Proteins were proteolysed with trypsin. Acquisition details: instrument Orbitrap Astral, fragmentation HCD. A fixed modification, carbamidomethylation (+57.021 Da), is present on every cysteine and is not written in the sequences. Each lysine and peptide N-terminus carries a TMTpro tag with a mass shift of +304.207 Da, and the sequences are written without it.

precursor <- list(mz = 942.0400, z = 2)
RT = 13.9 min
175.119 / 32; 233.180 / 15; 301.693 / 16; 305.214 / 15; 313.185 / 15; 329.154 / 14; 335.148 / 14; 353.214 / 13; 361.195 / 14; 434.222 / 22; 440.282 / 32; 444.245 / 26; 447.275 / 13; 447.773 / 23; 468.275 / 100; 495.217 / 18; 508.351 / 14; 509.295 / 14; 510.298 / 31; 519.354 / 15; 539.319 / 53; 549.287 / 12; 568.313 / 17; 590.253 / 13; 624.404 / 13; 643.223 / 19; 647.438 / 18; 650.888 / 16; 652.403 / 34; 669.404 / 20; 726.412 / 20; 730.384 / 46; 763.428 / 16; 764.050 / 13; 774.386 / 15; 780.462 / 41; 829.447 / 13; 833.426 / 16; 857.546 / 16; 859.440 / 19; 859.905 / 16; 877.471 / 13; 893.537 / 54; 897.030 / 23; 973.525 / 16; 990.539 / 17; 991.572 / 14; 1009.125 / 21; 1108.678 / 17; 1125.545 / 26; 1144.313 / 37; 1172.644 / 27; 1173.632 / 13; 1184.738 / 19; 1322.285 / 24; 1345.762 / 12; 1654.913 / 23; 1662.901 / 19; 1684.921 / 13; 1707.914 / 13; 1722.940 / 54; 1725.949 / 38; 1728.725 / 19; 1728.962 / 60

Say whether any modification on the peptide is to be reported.
None.

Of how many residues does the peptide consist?
Its length is 14 residues.

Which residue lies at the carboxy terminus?
The residue is arginine (R).

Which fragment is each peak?
175.119 is y1+ | 305.214 is whole tag | 335.148 is y2+ | 434.222 is y3+ | 440.282 is a1+ | 468.275 is b1+ | 539.319 is b2+ | 624.404 is a3+ | 652.403 is b3+ | 763.428 is b4-NH3+ | 780.462 is b4+ | 859.440 is y8-H2O+ | 877.471 is y8+ | 893.537 is b5+ | 973.525 is y9-NH3+ | 990.539 is y9+

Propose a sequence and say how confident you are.
YAIQLITAASLVCR (99%)

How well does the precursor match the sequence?
Theoretical m/z = 942.0408, thus error = -0.9 ppm.

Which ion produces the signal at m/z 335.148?
Identity of m/z 335.148: y2+ - the last 2 residues (CR), charge 1+.